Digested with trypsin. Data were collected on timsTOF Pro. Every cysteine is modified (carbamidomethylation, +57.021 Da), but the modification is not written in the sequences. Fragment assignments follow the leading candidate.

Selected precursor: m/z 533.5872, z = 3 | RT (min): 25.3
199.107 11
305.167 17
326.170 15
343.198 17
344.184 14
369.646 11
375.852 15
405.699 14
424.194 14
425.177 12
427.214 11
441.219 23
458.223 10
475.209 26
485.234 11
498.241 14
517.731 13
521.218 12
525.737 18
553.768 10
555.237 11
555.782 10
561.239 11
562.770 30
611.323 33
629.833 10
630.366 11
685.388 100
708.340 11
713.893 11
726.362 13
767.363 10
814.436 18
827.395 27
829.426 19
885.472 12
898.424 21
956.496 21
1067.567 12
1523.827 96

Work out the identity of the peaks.
y_3 +HER at 441.22; y_5 +AV at 611.32; y_6 +D at 726.36; y_7 +T at 827.40; y_8 +A at 898.42; y_10 2+ +PE at 562.77; b_3 +LTE at 344.18; y_3-NH3 at 424.19; y_6-H2O at 708.34; y_10-H2O 2+ at 553.77; b_3-H2O at 326.17

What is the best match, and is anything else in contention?
LTEMPEATDAVHER (secure, 99%)

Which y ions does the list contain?
y3, y5, y6, y7, y8 and y10.

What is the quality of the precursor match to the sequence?
We calculate m/z 533.5875, so the error is -0.5 ppm.

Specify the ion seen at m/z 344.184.
You are looking at b_3 at m/z 344.184, which corresponds to the first 3 residues (LTE), charge 1+.